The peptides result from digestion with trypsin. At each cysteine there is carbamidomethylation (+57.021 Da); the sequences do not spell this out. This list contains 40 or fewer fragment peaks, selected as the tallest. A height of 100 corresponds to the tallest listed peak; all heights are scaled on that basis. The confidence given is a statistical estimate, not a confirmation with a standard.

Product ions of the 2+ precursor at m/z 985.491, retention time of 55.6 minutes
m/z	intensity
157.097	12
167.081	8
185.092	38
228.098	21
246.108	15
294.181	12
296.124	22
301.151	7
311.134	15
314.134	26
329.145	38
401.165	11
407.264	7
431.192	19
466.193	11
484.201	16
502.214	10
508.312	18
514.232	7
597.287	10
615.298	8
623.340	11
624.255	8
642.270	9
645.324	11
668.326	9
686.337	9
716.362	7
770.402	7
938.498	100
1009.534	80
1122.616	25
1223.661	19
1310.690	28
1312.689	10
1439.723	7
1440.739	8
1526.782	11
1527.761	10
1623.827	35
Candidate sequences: {"SGTTPSESTIAPAFDTLFK": "99%"}
Bonds covered: 14 of 18
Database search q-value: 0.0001
Measured neutral mass: 1968.967 Da
Order not shown by the fragments: S1-T3, P12-A13, F18-K19
Assignments: 157.097: internal PS-CO, 167.081: internal PS-H2O, 185.092: internal PS, 228.098: b3-H2O, 246.108: b3, 294.181: y2, 296.124: internal PSE-H2O, 314.134: internal PSE, 329.145: b4-H2O, 401.165: internal PSES, 407.264: y3, 431.192: internal PAFD, 502.214: internal PSEST, 508.312: y4, 615.298: internal PSESTI, 623.340: y5, 642.270: b7-H2O, 645.324: internal PAFDTL, 770.402: y6, 938.498: y8, 1009.534: y9, 1122.616: y10, 1223.661: y11, 1310.690: y12, 1439.723: y13, 1440.739: y13 13C, 1526.782: y14, 1623.827: y15